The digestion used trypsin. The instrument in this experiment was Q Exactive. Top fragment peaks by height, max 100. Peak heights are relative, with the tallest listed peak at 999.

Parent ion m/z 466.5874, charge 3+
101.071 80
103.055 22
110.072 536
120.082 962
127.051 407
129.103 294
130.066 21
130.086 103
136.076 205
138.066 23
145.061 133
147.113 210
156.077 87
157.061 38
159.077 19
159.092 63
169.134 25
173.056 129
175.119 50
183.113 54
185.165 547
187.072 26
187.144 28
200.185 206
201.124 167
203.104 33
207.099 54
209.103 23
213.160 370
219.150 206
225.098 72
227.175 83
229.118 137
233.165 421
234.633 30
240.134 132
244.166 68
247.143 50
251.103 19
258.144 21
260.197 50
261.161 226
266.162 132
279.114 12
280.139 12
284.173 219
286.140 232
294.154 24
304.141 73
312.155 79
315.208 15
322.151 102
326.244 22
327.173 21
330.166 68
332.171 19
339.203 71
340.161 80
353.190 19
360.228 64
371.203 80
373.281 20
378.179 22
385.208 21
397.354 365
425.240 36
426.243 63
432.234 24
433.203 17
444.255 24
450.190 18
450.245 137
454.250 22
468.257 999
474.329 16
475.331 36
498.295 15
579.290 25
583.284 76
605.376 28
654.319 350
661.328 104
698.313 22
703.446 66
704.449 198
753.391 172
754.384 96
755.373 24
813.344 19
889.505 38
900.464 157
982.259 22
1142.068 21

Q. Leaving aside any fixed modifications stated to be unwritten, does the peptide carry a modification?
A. The answer is no.

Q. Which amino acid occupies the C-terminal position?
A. Lysine, i.e. K.

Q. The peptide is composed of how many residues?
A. 13 residues.

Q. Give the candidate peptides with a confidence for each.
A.
- GDLVLFVADPSHK | 99%

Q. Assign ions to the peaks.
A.
110.072,immonium H
120.082,immonium F
129.103,y1-H2O
130.086,y1-NH3
145.061,a2
147.113,y1
159.077,int. AD-CO
173.056,b2
185.165,int. LV-CO
187.072,int. AD
201.124,int. DL-CO
213.160,int. LV
219.150,int. FV-CO
225.098,int. SH
229.118,int. DL
233.165,int. LF-CO
234.633,y4(2+)
247.143,int. FV
258.144,a3
261.161,int. LF
266.162,y2-H2O
284.173,y2
286.140,b3
304.141,int. PSH-H2O
322.151,int. PSH
326.244,int. LVL
353.190,y3-H2O
360.228,int. VLF
371.203,y3
385.208,b4
450.245,y4-H2O
468.257,y4
498.295,b5
583.284,y5
654.319,y6
753.391,y7
900.464,y8

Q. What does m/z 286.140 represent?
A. The ion b3 gives the peak at m/z 286.140; it corresponds to the first 3 residues (GDL), charge 1+.

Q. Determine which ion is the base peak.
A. m/z 468.257: y4, the last 4 residues (PSHK), charge 1+.